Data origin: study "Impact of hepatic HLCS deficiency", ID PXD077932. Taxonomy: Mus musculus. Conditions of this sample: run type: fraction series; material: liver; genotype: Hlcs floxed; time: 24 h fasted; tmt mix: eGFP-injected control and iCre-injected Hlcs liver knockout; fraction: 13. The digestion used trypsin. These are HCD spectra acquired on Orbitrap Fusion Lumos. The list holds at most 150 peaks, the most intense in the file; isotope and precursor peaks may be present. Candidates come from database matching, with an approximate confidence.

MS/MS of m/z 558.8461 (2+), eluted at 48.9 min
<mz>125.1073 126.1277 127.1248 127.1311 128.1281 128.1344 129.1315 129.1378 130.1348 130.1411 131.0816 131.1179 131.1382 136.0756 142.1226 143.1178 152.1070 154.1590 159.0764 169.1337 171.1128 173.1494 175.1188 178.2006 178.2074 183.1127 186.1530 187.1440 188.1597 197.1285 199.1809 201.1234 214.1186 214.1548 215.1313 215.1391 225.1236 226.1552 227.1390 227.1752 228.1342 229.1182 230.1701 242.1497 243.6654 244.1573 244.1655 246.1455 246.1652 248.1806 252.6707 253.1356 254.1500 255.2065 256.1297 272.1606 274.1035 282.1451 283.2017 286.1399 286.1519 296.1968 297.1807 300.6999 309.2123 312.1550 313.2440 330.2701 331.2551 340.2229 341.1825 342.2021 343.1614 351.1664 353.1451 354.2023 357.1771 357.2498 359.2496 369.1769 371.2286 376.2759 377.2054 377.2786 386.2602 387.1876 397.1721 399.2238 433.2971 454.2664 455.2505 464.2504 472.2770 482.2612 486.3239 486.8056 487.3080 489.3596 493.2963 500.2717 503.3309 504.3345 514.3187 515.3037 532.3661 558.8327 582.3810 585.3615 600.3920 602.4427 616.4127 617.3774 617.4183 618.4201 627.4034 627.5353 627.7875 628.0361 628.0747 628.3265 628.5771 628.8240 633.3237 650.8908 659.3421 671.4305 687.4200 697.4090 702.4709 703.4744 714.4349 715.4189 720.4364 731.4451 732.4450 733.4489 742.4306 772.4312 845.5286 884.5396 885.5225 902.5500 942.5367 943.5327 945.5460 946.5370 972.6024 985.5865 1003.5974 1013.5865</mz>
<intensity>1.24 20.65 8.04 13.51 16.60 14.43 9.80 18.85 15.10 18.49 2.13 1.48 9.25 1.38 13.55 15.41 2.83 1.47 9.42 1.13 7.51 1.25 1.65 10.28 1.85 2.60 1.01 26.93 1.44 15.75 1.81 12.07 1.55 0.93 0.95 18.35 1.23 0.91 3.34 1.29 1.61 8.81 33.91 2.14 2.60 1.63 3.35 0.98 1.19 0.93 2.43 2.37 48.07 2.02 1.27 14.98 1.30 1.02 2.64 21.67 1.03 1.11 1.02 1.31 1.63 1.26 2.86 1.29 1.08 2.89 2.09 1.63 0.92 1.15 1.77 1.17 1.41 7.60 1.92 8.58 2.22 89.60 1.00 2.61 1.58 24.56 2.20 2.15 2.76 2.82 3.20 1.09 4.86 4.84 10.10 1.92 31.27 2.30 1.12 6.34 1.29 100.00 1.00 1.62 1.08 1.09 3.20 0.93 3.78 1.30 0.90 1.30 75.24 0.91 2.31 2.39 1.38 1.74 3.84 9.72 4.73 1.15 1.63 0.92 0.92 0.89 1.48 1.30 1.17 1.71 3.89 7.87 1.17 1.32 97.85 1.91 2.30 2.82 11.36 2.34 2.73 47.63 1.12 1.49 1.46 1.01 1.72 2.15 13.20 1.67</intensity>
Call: ITGLDLQK[TMT6plex] (confidence 0.99)
Modified residues: a TMT 6/10/11-plex tag on K8 | Chemical formula: C47[13C]4H90N11[15N]O15 | Calculated monoisotopic mass: 1115.6753 Da | Mass error: +2.1 ppm | Matched intensity: 82% | Protein match: Small ribosomal subunit protein mS22 (Mrps22, Q9CXW2) | Position in protein: 81-88 | Precursor neutral mass: 1115.678 Da | Residues the ladder does not order: none
Fragment annotation: 376.2759 is y1; 504.3345 is y2; 617.4183 is y3; 732.4450 is y4; 845.5286 is y5; 902.5500 is y6; 1003.5974 is y7; 215.1391 is b2; 272.1606 is b3; 500.2717 is b5; 359.2496 is y1-NH3; 486.3239 is y2-H2O; 487.3080 is y2-NH3; 600.3920 is y3-NH3; 714.4349 is y4-H2O; 715.4189 is y4-NH3; 884.5396 is y6-H2O; 885.5225 is y6-NH3; 985.5865 is y7-H2O; 493.2963 is y7-H2O²⁺; 197.1285 is b2-H2O; 254.1500 is b3-H2O; 482.2612 is b5-H2O; 187.1440 is a2; 244.1655 is a3; 472.2770 is a5; 131.0816 is int(TG-CO); 143.1178 is int(GL-CO); 159.0764 is int(TG); 171.1128 is int(GL); 201.1234 is int(LD-CO); 214.1548 is int(LQ-CO); 229.1182 is int(LD); 242.1497 is int(LQ); 286.1399 is int(GLD); 342.2021 is int(LDL); 357.1771 is int(DLQ); 387.1876 is int(TGLD); 399.2238 is int(GLDL); 230.1701 is intact tag; 126.1277 is reporter ion; 127.1248 is reporter ion; 127.1311 is reporter ion; 128.1281 is reporter ion; 128.1344 is reporter ion; 129.1315 is reporter ion; 129.1378 is reporter ion; 130.1348 is reporter ion; 130.1411 is reporter ion; 131.1382 is reporter ion; 377.2786 is y1+i; 618.4201 is y3+i; 733.4489 is y4+i